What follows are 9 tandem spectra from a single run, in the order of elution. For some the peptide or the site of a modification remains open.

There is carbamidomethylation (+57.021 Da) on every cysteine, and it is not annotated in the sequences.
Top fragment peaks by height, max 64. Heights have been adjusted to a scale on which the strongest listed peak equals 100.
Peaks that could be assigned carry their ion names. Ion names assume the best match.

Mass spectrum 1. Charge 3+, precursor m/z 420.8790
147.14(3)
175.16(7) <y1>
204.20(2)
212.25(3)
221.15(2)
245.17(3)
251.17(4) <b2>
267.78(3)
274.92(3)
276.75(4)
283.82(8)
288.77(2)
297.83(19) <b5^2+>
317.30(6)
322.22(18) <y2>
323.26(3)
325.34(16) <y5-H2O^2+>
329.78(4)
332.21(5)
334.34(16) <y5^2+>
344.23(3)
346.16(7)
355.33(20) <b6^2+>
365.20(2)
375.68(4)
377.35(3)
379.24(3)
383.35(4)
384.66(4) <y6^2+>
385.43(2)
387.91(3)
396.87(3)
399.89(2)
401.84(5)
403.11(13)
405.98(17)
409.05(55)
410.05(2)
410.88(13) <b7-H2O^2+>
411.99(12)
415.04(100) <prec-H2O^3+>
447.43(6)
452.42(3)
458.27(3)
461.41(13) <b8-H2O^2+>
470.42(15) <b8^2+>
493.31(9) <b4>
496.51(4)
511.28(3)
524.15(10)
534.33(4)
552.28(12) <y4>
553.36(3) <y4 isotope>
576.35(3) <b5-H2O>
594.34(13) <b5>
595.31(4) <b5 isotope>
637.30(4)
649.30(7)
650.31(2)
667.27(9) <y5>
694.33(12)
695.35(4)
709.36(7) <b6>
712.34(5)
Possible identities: {"LHEITN[Deamidated]ETFR": "very high"}

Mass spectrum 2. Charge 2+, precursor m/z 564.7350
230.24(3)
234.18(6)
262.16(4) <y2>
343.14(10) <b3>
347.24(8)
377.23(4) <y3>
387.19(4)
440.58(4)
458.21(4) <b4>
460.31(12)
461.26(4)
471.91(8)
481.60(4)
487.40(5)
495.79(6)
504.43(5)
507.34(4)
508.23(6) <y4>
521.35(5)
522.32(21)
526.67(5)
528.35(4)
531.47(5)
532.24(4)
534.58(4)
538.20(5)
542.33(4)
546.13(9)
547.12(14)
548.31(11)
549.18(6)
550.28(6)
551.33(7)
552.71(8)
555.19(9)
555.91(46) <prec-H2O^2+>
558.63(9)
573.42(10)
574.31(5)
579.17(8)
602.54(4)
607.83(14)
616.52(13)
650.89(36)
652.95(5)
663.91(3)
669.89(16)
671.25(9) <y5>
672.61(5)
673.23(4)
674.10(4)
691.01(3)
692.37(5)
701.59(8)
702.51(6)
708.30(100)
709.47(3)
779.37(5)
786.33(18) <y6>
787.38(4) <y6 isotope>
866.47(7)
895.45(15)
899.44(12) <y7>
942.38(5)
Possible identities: {"NDLDYMDSR": "very high"}

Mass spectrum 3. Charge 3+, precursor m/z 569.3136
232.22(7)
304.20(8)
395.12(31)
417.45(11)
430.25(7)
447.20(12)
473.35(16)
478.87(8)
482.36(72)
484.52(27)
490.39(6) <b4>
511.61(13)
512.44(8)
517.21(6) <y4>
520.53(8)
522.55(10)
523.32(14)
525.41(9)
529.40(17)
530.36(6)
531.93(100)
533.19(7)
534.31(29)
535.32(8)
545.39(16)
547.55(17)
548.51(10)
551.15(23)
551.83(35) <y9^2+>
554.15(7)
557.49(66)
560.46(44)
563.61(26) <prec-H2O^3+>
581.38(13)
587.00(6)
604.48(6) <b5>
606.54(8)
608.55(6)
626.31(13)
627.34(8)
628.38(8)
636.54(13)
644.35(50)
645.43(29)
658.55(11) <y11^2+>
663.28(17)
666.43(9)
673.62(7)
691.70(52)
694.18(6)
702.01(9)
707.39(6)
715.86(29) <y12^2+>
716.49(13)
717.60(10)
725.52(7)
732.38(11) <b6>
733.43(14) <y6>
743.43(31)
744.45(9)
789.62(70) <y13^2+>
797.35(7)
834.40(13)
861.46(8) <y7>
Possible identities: {"KFDVNQLQN[Deamidated]TTIKR": "high"}

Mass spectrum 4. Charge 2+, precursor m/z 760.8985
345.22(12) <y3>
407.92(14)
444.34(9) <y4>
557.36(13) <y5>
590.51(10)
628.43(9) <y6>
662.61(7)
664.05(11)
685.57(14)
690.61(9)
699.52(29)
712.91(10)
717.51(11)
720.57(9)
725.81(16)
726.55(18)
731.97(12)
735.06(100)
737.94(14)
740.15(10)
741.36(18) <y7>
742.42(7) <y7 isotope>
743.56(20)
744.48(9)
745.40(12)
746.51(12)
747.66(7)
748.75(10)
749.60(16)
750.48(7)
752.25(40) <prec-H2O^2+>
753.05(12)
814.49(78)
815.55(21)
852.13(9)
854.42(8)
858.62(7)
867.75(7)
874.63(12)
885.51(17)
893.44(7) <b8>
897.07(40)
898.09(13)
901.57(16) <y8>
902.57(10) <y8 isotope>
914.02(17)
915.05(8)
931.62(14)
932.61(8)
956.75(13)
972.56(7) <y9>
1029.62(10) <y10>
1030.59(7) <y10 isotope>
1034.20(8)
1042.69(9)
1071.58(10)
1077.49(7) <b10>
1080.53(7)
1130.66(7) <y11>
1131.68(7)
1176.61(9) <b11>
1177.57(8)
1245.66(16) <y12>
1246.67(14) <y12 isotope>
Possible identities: {"FQDTGACLALVAVR": "high"}

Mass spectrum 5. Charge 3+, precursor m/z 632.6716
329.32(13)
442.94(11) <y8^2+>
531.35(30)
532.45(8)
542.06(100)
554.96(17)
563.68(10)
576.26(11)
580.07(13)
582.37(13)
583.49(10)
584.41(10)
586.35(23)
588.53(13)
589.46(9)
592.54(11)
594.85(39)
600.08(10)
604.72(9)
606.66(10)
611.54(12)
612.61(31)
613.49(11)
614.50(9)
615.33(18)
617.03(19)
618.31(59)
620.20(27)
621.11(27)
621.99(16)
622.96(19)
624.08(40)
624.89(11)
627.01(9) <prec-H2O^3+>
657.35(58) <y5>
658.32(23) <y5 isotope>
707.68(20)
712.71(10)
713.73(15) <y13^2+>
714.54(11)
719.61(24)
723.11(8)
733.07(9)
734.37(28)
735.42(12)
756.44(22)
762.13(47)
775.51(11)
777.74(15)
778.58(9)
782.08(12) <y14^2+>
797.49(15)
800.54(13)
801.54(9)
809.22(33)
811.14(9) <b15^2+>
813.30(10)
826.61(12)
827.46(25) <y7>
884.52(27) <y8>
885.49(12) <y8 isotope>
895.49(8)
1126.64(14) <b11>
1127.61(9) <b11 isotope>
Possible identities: {"GLYHLN[Deamidated]LTVGGIPFHEK": "high"}

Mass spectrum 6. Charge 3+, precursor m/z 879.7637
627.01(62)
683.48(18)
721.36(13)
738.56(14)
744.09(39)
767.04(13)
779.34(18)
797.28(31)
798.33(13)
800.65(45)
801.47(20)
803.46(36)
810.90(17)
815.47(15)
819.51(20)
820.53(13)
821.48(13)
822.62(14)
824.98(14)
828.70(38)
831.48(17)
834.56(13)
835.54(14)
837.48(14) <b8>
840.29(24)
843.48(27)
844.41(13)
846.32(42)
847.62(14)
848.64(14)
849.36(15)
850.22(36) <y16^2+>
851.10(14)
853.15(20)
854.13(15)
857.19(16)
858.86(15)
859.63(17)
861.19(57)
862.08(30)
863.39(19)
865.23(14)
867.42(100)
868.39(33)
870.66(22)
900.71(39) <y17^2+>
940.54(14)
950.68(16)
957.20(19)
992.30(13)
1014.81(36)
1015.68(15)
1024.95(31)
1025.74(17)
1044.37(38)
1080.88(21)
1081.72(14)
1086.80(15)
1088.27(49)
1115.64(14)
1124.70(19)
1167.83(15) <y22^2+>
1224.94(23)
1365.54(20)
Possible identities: {"STDGTFDLTVLSNDGVHSTVTSN[Deamidated]IR": "low", "STDGTFDLTVLSNDGVHSTVTSNIR as its M+1 isotope": "very low", "STDGTFDLTVLSN[Deamidated]DGVHSTVTSNIR": "very low"}

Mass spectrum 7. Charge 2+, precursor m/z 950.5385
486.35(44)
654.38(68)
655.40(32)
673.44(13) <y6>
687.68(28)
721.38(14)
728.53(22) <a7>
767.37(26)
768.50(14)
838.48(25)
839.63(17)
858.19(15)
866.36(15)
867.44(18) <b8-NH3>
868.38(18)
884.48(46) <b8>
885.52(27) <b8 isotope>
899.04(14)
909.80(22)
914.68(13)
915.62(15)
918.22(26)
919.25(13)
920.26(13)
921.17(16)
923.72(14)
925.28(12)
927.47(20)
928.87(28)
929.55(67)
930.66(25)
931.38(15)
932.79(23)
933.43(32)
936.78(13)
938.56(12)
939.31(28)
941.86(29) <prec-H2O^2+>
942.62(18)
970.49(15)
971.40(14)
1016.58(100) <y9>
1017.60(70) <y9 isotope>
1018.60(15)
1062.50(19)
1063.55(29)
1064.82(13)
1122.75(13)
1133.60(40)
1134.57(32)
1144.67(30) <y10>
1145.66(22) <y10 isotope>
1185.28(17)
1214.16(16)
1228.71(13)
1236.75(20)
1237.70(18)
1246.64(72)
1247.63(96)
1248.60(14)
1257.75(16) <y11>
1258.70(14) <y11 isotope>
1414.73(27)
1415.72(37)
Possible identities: {"[Carbamyl]-VSLKTALQPM[Oxidation]VSALNIR": "very low"}

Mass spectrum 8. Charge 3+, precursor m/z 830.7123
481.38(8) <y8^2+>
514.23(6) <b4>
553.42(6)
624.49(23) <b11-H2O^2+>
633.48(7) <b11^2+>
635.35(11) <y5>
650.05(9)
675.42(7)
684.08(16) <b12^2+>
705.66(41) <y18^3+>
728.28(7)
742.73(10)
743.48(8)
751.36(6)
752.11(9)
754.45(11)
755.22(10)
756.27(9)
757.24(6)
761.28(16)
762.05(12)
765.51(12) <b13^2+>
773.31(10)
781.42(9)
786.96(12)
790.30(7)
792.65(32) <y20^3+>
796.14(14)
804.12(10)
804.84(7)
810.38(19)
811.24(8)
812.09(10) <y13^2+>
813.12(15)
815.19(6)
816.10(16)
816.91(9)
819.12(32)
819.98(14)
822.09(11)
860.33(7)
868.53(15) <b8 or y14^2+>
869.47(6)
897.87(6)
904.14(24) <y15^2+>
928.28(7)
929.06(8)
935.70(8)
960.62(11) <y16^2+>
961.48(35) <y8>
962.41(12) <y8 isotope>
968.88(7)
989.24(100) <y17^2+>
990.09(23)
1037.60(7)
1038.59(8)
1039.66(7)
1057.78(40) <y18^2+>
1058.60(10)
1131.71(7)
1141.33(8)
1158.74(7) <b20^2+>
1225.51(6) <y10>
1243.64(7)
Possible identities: {"DNFHGLAIFLDTYPNDETTER with a sodium ion in place of a proton (+21.982 Da); the site is not settled": "high"}

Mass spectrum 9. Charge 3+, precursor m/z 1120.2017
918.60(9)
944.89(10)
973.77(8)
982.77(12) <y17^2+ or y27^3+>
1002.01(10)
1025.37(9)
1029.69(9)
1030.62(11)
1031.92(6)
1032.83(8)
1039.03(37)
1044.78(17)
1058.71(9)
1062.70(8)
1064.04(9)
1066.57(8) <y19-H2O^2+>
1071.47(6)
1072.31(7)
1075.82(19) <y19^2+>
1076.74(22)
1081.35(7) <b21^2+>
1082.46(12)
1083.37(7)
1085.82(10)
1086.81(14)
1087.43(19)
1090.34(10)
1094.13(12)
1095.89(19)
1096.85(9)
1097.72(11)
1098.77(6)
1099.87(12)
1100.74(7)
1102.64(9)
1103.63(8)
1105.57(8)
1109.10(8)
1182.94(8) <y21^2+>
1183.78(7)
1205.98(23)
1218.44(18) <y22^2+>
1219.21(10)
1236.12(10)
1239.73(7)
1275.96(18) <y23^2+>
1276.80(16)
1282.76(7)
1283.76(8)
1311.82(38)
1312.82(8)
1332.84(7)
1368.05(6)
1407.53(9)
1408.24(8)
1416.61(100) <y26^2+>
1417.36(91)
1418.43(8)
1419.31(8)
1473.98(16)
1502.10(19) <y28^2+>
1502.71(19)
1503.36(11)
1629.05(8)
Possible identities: {"DLQGNPIAN[Deamidated]ATISVEGIDHDVTSAKDGDYWR": "moderate", "DLQGNPIANATISVEGIDHDVTSAKDGDYWR[Deamidated]": "very low"}
The site of the modification is ambiguous.

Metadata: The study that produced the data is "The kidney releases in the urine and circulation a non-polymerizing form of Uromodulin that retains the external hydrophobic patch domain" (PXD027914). This sample is of Homo sapiens origin. Experimental condition: method: Orbitrap Fusion Lumos, trypsin digest, CID. The protease here was trypsin. Fragmentation was carried out by CID. Low-resolution MS/MS; allow 0.5 m/z on fragment masses.